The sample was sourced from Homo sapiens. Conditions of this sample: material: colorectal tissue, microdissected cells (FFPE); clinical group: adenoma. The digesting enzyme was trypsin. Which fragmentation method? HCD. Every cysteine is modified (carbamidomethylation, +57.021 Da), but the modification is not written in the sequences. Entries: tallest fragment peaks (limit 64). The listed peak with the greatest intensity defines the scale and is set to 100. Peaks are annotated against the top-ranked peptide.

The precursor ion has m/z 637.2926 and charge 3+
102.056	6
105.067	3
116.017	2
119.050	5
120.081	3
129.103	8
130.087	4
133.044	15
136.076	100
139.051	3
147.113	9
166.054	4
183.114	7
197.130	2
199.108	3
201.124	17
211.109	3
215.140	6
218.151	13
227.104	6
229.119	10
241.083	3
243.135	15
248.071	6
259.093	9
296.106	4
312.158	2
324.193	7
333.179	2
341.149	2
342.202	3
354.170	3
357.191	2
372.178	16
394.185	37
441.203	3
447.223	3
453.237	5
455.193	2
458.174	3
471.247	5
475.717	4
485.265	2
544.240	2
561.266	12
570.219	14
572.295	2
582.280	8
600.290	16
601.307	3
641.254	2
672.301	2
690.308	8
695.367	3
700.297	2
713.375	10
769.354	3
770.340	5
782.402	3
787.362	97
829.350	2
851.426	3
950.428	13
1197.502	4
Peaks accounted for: a1 102.06, y1-H2O 129.10, y1-NH3 130.09, imm. C(cam) 133.04, imm. Y 136.08, y1 147.11, int PE-CO 199.11, a2 201.12, b2-H2O 211.11, int LE-CO 215.14, y2 218.15, int PE 227.10, b2 229.12, int EE-H2O 241.08, int LE 243.14, int SC 248.07, int EE 259.09, b3-H2O 324.19, y3 333.18, int PEN 341.15, b3 342.20, int LEE-H2O 354.17, int LEE 372.18, y7^2 394.19, y4 447.22, b4-H2O 453.24, int PENN 455.19, b4 471.25, y8^2 475.72, int LEEI 485.27, y5-NH3 544.24, y5 561.27, int PENND 570.22, a5 572.30, b5-H2O 582.28, b5 600.29, int PENNDA 641.25, y6-H2O 672.30, y6 690.31, b6-H2O 695.37, b6 713.38, y7-H2O 769.35, y7-NH3 770.34, b7-H2O 782.40, y7 787.36, y8 950.43
Sequence: EVLEEISCYPENNDAK (confident, 99%)
Elemental formula: C80H124N20O32S
Intensity explained: 90%
Order not shown by the fragments: E1-V2, S7-C8